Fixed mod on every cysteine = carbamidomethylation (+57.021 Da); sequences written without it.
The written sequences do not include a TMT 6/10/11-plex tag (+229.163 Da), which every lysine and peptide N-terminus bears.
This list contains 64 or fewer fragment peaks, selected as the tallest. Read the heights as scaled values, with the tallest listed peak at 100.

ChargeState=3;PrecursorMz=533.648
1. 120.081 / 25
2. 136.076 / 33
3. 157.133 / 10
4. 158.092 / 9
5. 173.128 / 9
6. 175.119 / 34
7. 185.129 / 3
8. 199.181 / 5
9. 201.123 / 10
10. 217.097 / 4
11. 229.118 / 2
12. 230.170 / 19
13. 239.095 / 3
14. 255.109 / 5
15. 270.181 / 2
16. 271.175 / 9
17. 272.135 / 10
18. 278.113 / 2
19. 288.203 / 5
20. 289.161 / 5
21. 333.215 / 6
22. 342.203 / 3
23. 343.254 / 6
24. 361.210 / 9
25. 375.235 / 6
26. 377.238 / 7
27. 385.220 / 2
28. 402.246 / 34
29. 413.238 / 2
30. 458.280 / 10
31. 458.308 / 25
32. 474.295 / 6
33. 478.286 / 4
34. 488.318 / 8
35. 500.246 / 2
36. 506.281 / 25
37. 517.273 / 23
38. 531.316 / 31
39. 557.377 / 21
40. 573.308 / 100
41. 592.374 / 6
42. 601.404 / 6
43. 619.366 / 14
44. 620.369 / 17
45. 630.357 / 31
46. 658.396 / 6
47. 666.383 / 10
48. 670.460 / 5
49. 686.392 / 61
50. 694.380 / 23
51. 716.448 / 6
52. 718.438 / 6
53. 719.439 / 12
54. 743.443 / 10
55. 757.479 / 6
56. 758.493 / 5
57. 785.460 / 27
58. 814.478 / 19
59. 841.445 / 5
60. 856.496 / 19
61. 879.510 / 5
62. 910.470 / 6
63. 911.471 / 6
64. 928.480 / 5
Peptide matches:
1) LDN(+0.98)LVAILDINR (99%)
PTMs: deamidation on N3; Chemical formula: C68[13C]4H124N17[15N]O22; Monoisotopic mass: 1597.9242 Da; Explained intensity: 54%; Cleavages seen: 11 of 11; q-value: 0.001; Protein: Transketolase (TKT, P29401); Measured neutral mass: 1597.922 Da; Order not shown by the fragments: none
Identified fragments:
157.133: internal-AI-CO
158.092: y1-NH3
175.119: y1
185.129: internal-AI
201.123: internal-N(+0.98)L-CO
229.118: internal-N(+0.98)L
230.170: intact tag
272.135: y2-NH3
289.161: y2
342.203: internal-ILD
343.254: b1
385.220: y3-NH3
402.246: y3
413.238: internal-AILD
458.280: b2
500.246: y4-NH3
517.273: y4
573.308: b3
630.357: y5
658.396: a4
686.392: b4
743.443: y6
785.460: b5
814.478: y7
856.496: b6

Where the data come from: Organism: Homo sapiens. Conditions of this sample: material: lung tissue; clinical group: never-smoker lung adenocarcinoma without EGFR or ALK alteration; extract: tryptic peptides, high-pH reversed-phase fraction, global proteome; fraction: 16. Protease: trypsin. Recorded with HCD fragmentation (instrument: Q Exactive).